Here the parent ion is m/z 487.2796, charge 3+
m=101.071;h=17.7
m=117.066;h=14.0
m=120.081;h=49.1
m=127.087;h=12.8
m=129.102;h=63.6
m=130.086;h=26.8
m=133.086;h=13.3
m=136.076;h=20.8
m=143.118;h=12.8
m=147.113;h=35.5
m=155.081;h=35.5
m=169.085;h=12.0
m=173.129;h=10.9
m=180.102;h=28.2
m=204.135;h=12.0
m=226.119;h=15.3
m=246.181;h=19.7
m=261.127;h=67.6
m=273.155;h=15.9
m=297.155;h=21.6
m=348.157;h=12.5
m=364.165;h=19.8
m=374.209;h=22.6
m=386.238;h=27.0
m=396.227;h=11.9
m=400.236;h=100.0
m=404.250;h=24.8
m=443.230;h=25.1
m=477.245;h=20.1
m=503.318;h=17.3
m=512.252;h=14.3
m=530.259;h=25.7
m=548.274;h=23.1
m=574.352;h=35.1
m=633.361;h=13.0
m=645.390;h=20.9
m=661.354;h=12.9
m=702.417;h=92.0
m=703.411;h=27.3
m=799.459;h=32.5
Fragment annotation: y1 +K at 147.11; y2 +V at 246.18; y4 +SA at 404.25; y5 +V at 503.32; y6 +A at 574.35; y7 +A at 645.39; y8 +G at 702.42; y9 +P at 799.46; y9++ at 400.24; b2 +IM[Oxidation] at 261.13; b3 +L at 374.21; b5 +SS at 548.27; b6 +L at 661.35; y1-H2O at 129.10; y1-NH3 at 130.09; y4-H2O at 386.24; b4-H2O at 443.23; b5-H2O at 530.26; a6 at 633.36; int(PG-CO) at 127.09; int(PG) at 155.08; int(PGA) at 226.12; int(PGAA) at 297.16; int(M[Oxidation]LS) at 348.16; int(PGAAV) at 396.23
Sequence: IM[Oxidation]LSSLPGAAVSAVK
Posterior probability: 0.99
Chemical formula: C64H114N16O20S; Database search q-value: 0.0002; Protein's organism: Anaerostipes caccae; Neutral mass: 1458.817 Da; Order not shown by the fragments: I1-M2, S12-A13

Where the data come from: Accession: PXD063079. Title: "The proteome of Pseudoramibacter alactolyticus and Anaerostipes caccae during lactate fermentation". The study's record names Anaerostipes caccae and Pseudoramibacter alactolyticus. Experimental condition: material: cells; time: mid-exponential phase. Protease used: trypsin. MS2 spectra: HCD, acquired on Q Exactive.